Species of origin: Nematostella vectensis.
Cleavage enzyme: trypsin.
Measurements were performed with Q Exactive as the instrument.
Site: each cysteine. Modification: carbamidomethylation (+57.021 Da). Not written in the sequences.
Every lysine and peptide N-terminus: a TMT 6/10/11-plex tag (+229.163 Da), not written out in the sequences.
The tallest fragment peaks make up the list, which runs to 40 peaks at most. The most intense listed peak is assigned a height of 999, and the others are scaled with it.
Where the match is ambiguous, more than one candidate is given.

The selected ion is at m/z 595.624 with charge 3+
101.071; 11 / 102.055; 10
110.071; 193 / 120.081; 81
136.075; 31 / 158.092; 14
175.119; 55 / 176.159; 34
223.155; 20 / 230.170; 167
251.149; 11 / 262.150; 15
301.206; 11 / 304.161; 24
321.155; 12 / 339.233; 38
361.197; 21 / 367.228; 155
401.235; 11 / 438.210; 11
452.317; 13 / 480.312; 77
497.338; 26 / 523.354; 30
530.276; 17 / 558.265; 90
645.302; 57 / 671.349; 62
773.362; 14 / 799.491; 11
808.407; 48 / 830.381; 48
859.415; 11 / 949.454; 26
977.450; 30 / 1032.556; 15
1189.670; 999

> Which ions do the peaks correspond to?
y1 175.119; y4 558.265; y5 671.349; y6 808.407; b2 401.235; b3 530.276; b4 645.302; b5 773.362; b6 830.381; b7 977.450; y1-NH3 158.092; y2-NH3 321.155; a7 949.454; imm. Q 101.071; imm. E 102.055; imm. H 110.071; imm. F 120.081; imm. Y 136.075; tag ion 230.170

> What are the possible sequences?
{"GNEDQGFHIGYYR": "99%"}

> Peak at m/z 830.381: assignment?
m/z 830.381 corresponds to b6, i.e. the first 6 residues (GNEDQG), charge 1+.

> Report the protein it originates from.
Histone PARylation factor 1 (HPF1, A7RS11), residues 103 to 115 (other genes whose proteins hold it: 1).

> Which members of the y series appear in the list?
y1, y4, y5 and y6.